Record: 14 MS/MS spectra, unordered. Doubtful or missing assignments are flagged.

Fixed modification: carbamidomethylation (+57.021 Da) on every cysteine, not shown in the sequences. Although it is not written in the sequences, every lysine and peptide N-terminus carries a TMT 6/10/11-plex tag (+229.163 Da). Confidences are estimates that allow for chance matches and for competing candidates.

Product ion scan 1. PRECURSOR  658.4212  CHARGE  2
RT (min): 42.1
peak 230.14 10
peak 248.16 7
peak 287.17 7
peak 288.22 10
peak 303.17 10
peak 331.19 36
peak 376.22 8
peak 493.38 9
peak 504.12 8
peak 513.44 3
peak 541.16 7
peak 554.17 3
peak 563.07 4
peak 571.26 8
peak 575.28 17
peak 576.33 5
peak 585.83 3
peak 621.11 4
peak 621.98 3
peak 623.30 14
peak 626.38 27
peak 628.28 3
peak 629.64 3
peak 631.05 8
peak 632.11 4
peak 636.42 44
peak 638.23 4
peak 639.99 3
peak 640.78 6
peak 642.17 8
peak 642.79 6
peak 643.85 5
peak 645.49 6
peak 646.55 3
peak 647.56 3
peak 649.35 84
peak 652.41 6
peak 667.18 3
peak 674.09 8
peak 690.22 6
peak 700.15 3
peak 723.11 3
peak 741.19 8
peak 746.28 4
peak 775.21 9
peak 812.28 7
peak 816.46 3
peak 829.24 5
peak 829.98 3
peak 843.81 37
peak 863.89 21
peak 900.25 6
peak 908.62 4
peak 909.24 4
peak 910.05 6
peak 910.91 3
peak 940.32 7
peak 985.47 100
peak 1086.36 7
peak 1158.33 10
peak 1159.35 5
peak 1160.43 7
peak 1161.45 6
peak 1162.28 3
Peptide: TPLTVAQK, fairly high
Mods: only the fixed ones; Elemental formula: C54[13C]8H108N12[15N]2O16; Bonds covered: 6 of 7; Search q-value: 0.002
What each peak is: 303.17 [a1], 331.19 [b1], 376.22 [y1], 493.38 [y7^2+], 504.12 [y2], 541.16 [b3], 575.28 [y3], 576.33 [y3 isotope], 642.17 [b4], 649.35 [precursor-H2O^2+], 741.19 [b5], 775.21 [y5], 812.28 [b6], 940.32 [b7], 985.47 [y7]

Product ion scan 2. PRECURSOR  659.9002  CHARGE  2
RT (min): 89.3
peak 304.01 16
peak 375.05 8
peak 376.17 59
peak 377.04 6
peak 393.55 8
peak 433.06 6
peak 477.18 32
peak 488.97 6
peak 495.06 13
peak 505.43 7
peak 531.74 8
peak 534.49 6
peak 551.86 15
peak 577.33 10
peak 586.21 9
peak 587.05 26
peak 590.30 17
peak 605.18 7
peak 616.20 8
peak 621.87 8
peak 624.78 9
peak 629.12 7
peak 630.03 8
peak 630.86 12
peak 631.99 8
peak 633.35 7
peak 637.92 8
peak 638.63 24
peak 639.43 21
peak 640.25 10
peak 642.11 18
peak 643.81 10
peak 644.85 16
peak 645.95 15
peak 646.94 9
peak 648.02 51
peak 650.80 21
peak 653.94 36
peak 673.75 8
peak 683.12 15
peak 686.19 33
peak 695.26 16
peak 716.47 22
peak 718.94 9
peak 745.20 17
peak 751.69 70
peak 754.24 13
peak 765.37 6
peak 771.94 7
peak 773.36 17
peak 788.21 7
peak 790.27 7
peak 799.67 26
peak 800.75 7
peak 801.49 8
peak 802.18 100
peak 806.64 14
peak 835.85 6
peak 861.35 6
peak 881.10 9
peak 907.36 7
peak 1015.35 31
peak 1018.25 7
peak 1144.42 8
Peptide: AVFLLLEER, medium
What each peak is: 304.01 [y2], 433.06 [y3], 650.80 [precursor-H2O^2+], 754.24 [y6-H2O], 773.36 [b5], 1015.35 [b7], 1144.42 [b8]

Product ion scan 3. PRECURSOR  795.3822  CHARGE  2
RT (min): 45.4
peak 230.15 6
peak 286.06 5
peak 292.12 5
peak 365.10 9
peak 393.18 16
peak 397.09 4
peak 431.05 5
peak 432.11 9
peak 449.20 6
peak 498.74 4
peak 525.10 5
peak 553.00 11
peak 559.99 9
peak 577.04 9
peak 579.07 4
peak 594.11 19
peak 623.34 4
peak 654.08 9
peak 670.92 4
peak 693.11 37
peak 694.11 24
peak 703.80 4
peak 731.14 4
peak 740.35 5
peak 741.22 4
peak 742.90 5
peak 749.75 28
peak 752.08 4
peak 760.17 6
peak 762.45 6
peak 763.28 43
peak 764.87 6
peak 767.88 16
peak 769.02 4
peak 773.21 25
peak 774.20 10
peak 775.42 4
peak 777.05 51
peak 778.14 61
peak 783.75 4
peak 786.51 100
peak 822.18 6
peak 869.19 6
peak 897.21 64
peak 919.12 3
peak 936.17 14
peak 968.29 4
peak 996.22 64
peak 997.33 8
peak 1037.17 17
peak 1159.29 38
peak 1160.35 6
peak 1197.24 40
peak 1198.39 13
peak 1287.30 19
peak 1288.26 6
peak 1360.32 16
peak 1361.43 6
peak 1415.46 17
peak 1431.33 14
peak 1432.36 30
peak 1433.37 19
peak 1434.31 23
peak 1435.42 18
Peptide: YCTNEVYQQR, high
Mods: only the fixed ones; Elemental formula: C65[13C]4H105N18[15N]O22S; Bonds covered: 9 of 9; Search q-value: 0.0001
What each peak is: 286.06 [y2-NH3], 365.10 [a1], 393.18 [b1], 431.05 [y3], 525.10 [a2], 553.00 [b2], 577.04 [y4-NH3], 594.11 [y4], 654.08 [b3], 693.11 [y5], 767.88 [b4], 769.02 [b4 isotope], 786.51 [precursor-H2O^2+], 822.18 [y6], 869.19 [a5], 897.21 [b5], 919.12 [y7-NH3], 936.17 [y7], 968.29 [a6], 996.22 [b6], 997.33 [b6 isotope], 1037.17 [y8], 1159.29 [b7], 1160.35 [b7 isotope], 1197.24 [y9], 1198.39 [y9 isotope], 1287.30 [b8], 1288.26 [b8 isotope], 1415.46 [b9]

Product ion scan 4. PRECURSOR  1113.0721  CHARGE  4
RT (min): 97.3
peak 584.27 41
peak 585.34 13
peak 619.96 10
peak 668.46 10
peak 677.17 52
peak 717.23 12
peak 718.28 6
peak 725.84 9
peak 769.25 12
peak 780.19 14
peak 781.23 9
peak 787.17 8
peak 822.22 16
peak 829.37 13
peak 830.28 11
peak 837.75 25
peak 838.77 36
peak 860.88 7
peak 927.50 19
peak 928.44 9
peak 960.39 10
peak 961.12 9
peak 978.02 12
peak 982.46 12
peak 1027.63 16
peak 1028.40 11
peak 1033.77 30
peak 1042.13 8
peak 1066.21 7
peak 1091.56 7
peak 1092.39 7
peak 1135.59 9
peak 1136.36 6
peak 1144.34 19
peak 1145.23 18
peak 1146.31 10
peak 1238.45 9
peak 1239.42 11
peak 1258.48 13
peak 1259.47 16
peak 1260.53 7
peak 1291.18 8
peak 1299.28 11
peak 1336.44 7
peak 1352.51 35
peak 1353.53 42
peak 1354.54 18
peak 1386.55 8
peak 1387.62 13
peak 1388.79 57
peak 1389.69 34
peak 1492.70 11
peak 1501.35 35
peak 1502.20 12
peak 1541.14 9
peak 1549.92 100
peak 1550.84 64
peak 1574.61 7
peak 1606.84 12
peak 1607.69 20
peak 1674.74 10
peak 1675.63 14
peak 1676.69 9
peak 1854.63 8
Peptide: SAPVPVTTQQNPPGAPPNVVWQTPLAWQNPSGWQNQTAR, fairly high
Mods: only the fixed ones; Elemental formula: C197[13C]4H303N56[15N]O58; Bonds covered: 16 of 38; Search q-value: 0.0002
What each peak is: 584.27 [b4], 585.34 [b4 isotope], 717.23 [y6], 718.28 [y6 isotope], 780.19 [b6], 781.23 [b6 isotope], 822.22 [y14^2+], 927.50 [y16^2+], 960.39 [y8], 978.02 [y17^2+], 982.46 [b8], 1091.56 [b20^2+], 1092.39 [b9-H2O], 1144.34 [y10], 1238.45 [b10], 1258.48 [y11], 1291.18 [y22^2+], 1352.51 [b11], 1386.55 [y12], 1674.74 [b15]

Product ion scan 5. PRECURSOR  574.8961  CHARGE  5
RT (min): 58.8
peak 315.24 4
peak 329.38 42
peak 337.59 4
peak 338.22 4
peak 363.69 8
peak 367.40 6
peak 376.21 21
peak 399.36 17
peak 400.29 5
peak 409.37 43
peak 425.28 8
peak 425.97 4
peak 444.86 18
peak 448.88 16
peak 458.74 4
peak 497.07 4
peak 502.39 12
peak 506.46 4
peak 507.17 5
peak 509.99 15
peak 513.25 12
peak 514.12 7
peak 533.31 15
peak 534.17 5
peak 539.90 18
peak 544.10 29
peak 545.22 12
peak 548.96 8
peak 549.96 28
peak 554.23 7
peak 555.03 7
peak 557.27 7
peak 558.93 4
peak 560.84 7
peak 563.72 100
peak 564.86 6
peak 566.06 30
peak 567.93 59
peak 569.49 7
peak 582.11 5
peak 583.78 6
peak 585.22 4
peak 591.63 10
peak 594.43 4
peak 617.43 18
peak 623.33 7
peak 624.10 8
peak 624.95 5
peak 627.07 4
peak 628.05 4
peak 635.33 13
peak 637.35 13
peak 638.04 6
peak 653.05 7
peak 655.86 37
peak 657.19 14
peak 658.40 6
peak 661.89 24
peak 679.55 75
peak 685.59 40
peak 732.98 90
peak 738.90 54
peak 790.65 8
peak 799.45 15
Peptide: GQELCADYSENTFTEYKK, high
Mods: only the fixed ones; Elemental formula: C118[13C]12H199N26[15N]3O41S; Bonds covered: 9 of 17; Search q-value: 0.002
What each peak is: 376.21 [y1], 448.88 [y3^2+], 513.25 [y4^2+], 544.10 [b3], 545.22 [b3 isotope], 563.72 [y5^2+], 637.35 [y6^2+], 657.19 [b4], 661.89 [y12^3+], 685.59 [y13^3+], 738.90 [y14^3+], 799.45 [b12^2+]

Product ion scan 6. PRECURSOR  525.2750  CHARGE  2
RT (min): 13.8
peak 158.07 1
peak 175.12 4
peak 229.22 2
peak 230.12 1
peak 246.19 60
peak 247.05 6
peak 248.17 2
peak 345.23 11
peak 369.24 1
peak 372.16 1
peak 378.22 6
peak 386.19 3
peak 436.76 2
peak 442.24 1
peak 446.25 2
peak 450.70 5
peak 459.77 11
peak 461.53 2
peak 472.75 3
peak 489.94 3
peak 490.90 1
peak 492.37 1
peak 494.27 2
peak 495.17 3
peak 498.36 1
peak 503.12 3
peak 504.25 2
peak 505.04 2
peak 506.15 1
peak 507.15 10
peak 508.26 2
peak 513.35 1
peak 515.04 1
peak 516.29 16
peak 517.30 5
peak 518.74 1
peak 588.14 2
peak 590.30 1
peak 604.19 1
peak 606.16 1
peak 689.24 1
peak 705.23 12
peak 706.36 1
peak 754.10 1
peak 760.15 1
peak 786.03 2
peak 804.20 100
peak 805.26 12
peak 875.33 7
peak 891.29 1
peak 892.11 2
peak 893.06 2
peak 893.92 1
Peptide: DTAATDAR, high
Mods: only the fixed ones; Elemental formula: C39[13C]4H73N12[15N]O17; Bonds covered: 4 of 7; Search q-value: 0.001
What each peak is: 175.12 [y1], 229.22 [y2-NH3], 246.19 [y2], 345.23 [b1], 516.29 [precursor-H2O^2+], 588.14 [b4], 705.23 [y7], 706.36 [y7 isotope], 804.20 [b6], 805.26 [b6 isotope], 875.33 [b7]

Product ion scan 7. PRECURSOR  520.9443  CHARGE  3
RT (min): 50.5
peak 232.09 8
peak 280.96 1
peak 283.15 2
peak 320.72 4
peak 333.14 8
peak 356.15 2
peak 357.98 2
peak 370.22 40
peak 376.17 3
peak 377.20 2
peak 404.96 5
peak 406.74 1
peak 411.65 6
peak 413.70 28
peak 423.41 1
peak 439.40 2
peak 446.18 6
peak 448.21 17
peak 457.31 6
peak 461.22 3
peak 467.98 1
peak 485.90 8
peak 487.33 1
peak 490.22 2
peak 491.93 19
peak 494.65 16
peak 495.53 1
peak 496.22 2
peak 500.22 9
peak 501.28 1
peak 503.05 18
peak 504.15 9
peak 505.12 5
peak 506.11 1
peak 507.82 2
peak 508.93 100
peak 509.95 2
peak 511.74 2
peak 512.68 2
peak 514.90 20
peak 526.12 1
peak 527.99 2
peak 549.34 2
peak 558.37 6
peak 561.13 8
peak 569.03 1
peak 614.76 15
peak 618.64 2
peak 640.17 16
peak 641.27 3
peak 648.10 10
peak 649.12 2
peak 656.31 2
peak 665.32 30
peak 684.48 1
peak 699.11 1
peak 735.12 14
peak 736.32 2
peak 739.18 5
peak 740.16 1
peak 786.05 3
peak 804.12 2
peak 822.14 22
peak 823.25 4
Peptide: GAPANVSSSDLTGR, high
Mods: only the fixed ones; Elemental formula: C61[13C]4H110N19[15N]O24; Bonds covered: 9 of 13; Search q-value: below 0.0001
What each peak is: 232.09 [y2], 333.14 [y3], 357.98 [b2], 370.22 [b6^2+], 411.65 [y8^2+], 413.70 [b7^2+], 446.18 [y4], 448.21 [b8-H2O^2+], 457.31 [b8^2+], 461.22 [y9^2+], 514.90 [precursor-H2O^3+], 558.37 [b10^2+], 561.13 [y5], 614.76 [b11^2+], 640.17 [b5], 641.27 [b5 isotope], 648.10 [y6], 649.12 [y6 isotope], 665.32 [b12^2+], 735.12 [y7], 736.32 [y7 isotope], 739.18 [b6], 740.16 [b6 isotope], 822.14 [y8], 823.25 [y8 isotope]

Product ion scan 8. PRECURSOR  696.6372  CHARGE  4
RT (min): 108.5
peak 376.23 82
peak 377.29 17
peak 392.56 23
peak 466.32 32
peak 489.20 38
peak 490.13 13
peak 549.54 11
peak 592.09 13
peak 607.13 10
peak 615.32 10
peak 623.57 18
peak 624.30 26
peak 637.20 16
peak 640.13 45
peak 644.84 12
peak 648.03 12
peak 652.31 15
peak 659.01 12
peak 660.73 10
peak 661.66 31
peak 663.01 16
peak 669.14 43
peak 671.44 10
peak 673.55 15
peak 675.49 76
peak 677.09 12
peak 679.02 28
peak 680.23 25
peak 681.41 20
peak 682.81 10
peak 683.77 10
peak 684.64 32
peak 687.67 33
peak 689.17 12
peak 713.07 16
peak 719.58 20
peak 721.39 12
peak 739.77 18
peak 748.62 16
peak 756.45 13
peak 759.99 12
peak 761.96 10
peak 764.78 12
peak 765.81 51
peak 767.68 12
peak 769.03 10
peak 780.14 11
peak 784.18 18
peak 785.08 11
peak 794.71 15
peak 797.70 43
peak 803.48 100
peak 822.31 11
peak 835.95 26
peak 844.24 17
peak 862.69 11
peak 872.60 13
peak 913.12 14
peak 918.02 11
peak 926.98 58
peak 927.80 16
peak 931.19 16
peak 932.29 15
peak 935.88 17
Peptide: SVPAEAFPAFLQTVSLEDYLK, fairly high
Mods: only the fixed ones; Elemental formula: C125[13C]8H205N25[15N]2O37; Bonds covered: 5 of 20; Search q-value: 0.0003
What each peak is: 376.23 [y1], 377.29 [y1 isotope], 489.20 [y2], 490.13 [y2 isotope], 652.31 [y3], 784.18 [b6], 785.08 [b6 isotope], 926.98 [y14^2+]

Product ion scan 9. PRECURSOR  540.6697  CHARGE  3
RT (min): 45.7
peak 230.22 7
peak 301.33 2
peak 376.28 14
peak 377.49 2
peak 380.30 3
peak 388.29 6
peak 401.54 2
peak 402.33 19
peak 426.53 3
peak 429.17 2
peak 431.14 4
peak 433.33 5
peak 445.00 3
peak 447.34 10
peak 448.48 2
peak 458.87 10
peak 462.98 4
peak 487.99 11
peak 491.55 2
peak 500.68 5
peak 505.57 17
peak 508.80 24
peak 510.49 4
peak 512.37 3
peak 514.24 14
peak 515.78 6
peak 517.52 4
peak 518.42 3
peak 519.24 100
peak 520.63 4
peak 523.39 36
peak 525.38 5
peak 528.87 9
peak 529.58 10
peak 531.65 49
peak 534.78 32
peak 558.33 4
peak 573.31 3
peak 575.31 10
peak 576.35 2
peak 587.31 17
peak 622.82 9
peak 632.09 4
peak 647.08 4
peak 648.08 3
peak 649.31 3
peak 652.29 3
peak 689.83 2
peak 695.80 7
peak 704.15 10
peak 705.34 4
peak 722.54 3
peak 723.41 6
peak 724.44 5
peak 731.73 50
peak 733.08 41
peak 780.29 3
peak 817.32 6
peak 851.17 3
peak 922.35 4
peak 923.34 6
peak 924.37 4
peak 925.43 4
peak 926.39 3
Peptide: KSELEQAK, high
Mods: only the fixed ones; Elemental formula: C63[13C]12H129N14[15N]3O21; Bonds covered: 5 of 7; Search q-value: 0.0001
What each peak is: 376.28 [y1], 402.33 [b3^2+], 447.34 [y2], 448.48 [y2 isotope], 458.87 [b4^2+], 514.24 [b5-H2O^2+], 523.39 [b5^2+], 534.78 [precursor-H2O^3+], 575.31 [y3], 576.35 [y3 isotope], 587.31 [b1 or b6^2+], 622.82 [b7^2+], 704.15 [y4], 705.34 [y4 isotope], 817.32 [y5]

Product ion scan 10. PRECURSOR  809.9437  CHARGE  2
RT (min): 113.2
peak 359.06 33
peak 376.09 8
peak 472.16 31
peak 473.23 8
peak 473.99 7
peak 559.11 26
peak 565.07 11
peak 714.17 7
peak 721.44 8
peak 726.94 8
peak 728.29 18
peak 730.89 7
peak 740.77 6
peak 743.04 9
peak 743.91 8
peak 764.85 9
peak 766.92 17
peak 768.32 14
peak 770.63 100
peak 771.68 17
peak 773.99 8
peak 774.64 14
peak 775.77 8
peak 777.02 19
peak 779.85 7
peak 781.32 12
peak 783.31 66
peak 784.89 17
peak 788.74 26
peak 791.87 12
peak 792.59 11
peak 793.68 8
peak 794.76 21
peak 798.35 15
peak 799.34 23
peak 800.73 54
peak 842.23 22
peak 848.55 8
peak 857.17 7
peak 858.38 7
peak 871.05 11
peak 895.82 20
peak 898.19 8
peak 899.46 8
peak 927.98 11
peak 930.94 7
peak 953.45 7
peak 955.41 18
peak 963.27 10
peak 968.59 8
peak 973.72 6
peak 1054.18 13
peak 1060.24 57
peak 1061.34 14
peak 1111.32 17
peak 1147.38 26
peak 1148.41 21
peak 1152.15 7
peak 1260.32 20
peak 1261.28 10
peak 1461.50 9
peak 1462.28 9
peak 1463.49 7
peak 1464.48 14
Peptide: ELSPGELVGWFR, high
Mods: only the fixed ones; Elemental formula: C73[13C]4H116N17[15N]O20; Bonds covered: 8 of 11; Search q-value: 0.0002
What each peak is: 359.06 [b1], 472.16 [b2], 473.23 [b2 isotope], 559.11 [b3], 565.07 [y4], 777.02 [y6], 800.73 [precursor-H2O^2+], 842.23 [b6], 955.41 [b7], 963.27 [y8], 1060.24 [y9], 1061.34 [y9 isotope], 1111.32 [b9], 1147.38 [y10], 1148.41 [y10 isotope], 1260.32 [y11], 1261.28 [y11 isotope]

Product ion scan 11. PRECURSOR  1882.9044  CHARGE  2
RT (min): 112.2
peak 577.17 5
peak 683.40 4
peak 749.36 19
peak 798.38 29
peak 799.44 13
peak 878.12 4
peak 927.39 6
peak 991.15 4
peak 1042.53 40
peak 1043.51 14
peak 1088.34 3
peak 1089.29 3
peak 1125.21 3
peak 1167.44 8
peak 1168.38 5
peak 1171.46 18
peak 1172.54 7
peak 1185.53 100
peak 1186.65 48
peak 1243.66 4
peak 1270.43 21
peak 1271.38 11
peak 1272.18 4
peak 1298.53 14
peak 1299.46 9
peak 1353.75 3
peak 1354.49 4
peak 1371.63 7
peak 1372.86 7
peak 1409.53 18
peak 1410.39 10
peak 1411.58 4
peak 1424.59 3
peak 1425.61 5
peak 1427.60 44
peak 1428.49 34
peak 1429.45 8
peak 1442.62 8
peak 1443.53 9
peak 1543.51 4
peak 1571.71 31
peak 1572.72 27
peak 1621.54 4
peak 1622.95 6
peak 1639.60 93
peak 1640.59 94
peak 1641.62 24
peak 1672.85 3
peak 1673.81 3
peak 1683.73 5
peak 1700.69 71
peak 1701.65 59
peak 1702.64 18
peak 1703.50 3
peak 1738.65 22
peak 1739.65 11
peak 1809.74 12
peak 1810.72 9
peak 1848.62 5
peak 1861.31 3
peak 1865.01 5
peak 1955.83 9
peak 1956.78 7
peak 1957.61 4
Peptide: LGLGIDEDEVTAEEPSAAVPDEIPPLEGDEDASR, high
Mods: only the fixed ones; Elemental formula: C157[13C]4H255N38[15N]O64; Bonds covered: 20 of 33; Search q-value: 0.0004
What each peak is: 577.17 [y5], 683.40 [b5], 749.36 [y7], 798.38 [b6], 799.44 [b6 isotope], 878.12 [y8], 927.39 [b7], 1042.53 [b8], 1043.51 [b8 isotope], 1088.34 [y10], 1089.29 [y10 isotope], 1167.44 [y11-H2O], 1171.46 [b9], 1172.54 [b9 isotope], 1185.53 [y11], 1186.65 [y11 isotope], 1270.43 [b10], 1271.38 [b10 isotope], 1298.53 [y12], 1299.46 [y12 isotope], 1353.75 [b11-H2O], 1371.63 [b11], 1409.53 [y13-H2O], 1410.39 [y13-H2O isotope], 1424.59 [b12-H2O], 1425.61 [b12-NH3], 1427.60 [y13], 1428.49 [y13 isotope], 1442.62 [b12], 1443.53 [b12 isotope], 1571.71 [b13], 1572.72 [b13 isotope], 1621.54 [y15-H2O], 1639.60 [y15], 1640.59 [y15 isotope], 1672.85 [a14], 1700.69 [b14], 1701.65 [b14 isotope], 1738.65 [y16], 1739.65 [y16 isotope], 1809.74 [y17], 1810.72 [y17 isotope], 1955.83 [b17], 1956.78 [b17 isotope]

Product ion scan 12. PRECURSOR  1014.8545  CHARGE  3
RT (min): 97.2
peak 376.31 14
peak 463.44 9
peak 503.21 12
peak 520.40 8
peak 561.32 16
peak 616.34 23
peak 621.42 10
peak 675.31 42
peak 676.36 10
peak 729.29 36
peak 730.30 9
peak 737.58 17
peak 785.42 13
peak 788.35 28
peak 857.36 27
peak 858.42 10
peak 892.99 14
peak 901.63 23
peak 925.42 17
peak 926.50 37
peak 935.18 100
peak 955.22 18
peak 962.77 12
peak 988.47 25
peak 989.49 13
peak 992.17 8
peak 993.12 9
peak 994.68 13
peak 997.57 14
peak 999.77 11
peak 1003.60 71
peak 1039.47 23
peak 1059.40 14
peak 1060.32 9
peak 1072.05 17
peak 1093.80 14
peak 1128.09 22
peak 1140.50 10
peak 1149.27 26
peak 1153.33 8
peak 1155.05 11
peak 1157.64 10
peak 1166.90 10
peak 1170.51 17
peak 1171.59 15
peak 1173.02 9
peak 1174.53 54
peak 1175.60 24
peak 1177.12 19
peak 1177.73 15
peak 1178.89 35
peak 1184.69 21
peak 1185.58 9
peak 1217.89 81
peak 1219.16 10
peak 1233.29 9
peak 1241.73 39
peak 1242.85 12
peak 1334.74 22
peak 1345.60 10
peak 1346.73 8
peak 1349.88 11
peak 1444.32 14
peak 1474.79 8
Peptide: DSALIQMADGNQSQLAMNHLNGQK, high
Mods: only the fixed ones; Elemental formula: C121[13C]8H214N36[15N]2O42S2; Bonds covered: 17 of 23; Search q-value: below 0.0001
What each peak is: 376.31 [y1], 503.21 [b3], 520.40 [y7^2+], 561.32 [y3], 616.34 [b4], 621.42 [y9^2+], 675.31 [y4], 676.36 [y4 isotope], 729.29 [b5], 730.30 [b5 isotope], 737.58 [b12^2+], 785.42 [y12^2+], 788.35 [y5], 857.36 [b6], 858.42 [b6 isotope], 901.63 [b15^2+], 925.42 [y6], 935.18 [y15^2+], 988.47 [b7], 989.49 [b7 isotope], 1039.47 [y7], 1059.40 [b8 or b18^2+], 1128.09 [b19^2+], 1157.64 [y19^2+], 1170.51 [y8], 1171.59 [y8 isotope], 1174.53 [b9], 1175.60 [b9 isotope], 1184.69 [b20^2+], 1241.73 [b21^2+], 1345.60 [b11], 1346.73 [b11 isotope], 1349.88 [y23^2+]

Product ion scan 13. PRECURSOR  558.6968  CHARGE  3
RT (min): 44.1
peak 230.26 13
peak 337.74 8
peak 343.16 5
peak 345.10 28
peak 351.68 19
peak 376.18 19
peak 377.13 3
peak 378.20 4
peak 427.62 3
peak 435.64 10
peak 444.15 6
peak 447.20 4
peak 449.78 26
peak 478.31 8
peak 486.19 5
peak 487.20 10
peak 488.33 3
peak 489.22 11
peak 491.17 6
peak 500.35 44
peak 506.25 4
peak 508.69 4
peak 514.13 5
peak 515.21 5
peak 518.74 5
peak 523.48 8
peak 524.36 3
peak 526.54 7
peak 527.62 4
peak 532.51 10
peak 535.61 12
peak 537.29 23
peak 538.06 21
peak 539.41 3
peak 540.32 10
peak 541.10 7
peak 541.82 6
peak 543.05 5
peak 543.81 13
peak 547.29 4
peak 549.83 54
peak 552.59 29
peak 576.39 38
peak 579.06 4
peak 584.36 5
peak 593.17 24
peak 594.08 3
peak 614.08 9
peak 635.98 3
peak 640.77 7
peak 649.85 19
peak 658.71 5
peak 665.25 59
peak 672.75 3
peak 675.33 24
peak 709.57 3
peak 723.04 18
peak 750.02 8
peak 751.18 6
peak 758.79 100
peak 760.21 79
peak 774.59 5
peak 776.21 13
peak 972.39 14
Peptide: DKPVTVSLK, high
Mods: only the fixed ones; Elemental formula: C68[13C]12H139N14[15N]3O20; Bonds covered: 7 of 8; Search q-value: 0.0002
What each peak is: 345.10 [b1], 351.68 [b2^2+], 376.18 [y1], 377.13 [y1 isotope], 449.78 [b4^2+], 487.20 [y7^2+], 489.22 [y2], 500.35 [b5^2+], 549.83 [b6^2+], 552.59 [precursor-H2O^3+], 576.39 [y3], 593.17 [b7^2+], 649.85 [b8^2+], 665.25 [y8^2+], 675.33 [y4], 972.39 [y7]

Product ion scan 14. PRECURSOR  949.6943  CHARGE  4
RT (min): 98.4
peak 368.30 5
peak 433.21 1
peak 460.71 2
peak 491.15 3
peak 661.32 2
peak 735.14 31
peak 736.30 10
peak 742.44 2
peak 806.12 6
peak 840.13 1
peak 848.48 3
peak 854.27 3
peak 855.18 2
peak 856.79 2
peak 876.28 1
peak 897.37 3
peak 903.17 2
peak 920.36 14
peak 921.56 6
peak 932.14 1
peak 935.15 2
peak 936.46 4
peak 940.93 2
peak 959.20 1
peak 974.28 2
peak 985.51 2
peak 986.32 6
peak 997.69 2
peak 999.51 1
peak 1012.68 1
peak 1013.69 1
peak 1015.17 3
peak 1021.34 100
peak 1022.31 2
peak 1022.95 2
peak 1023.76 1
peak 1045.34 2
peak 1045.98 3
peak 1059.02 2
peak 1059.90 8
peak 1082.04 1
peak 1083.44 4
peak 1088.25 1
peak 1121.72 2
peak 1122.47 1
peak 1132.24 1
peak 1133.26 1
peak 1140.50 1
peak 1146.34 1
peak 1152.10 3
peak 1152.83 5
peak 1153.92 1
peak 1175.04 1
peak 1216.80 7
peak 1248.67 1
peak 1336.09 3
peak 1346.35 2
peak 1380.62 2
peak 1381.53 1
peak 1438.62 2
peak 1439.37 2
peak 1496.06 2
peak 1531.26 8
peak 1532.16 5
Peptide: MTSAFIDHFGFNDEEFGEQEESVNAPFDK, high
Mods: only the fixed ones; Elemental formula: C164[13C]8H245N37[15N]2O56S; Bonds covered: 4 of 28; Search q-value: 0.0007
What each peak is: 368.30 [y4^2+], 460.71 [y6^2+], 491.15 [y2], 735.14 [y4], 736.30 [y4 isotope], 806.12 [y5], 920.36 [y6], 1438.62 [b23^2+], 1531.26 [b25^2+]

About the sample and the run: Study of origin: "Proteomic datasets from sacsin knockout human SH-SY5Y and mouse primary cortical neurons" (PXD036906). Origin (species): Mus musculus. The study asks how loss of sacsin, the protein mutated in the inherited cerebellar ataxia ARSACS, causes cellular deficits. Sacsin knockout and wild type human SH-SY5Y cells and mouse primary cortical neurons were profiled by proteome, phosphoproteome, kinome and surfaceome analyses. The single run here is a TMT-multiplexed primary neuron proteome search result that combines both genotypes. Digest: trypsin. Fragmentation by CID. MS2 resolution: low (0.5 m/z tolerance).